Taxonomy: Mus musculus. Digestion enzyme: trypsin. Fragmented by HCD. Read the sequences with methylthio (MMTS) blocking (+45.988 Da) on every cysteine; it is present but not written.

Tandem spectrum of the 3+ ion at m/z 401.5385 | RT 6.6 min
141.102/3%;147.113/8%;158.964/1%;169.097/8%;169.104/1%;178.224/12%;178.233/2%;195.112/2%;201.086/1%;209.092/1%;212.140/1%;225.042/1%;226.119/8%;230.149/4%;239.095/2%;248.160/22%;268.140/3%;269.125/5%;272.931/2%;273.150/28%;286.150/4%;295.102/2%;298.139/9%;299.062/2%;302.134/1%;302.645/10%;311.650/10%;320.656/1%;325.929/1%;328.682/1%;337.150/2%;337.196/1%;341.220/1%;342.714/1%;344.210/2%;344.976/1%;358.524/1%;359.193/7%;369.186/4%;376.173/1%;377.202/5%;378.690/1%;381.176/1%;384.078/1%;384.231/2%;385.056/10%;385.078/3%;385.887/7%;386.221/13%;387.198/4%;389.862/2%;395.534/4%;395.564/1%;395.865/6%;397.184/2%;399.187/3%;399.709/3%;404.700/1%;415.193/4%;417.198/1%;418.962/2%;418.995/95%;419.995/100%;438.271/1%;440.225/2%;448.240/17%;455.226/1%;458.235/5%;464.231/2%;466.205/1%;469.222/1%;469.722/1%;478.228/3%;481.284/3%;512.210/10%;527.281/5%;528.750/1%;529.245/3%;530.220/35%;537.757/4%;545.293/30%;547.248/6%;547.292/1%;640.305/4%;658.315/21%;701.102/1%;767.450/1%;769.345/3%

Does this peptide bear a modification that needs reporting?
No, there is none to report.

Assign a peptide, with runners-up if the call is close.
  EREDKPAETK [confident]

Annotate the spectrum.
147.113 [y1] | 230.149 [y2-H2O] | 248.160 [y2] | 268.140 [b2-H2O] | 269.125 [b2-NH3] | 273.150 [y5^2] | 286.150 [b2] | 298.139 [int(PAE)] | 302.134 [int(AET)] | 320.656 [b5-H2O^2] | 328.682 [y6-NH3^2] | 337.196 [y6^2] | 358.524 [y9^3] | 359.193 [y3-H2O] | 369.186 [b6-H2O^2] | 377.202 [y3] | 387.198 [a3] | 395.534 [p-H2O^3] | 395.865 [p-NH3^3] | 397.184 [b3-H2O] | 399.187 [int(PAET)] | 404.700 [b7-H2O^2] | 415.193 [b3] | 448.240 [y4] | 469.222 [b8-H2O^2] | 478.228 [b8^2] | 512.210 [b4-H2O] | 527.281 [y5-H2O] | 528.750 [b9^2] | 530.220 [b4] | 545.293 [y5] | 640.305 [b5-H2O] | 658.315 [b5]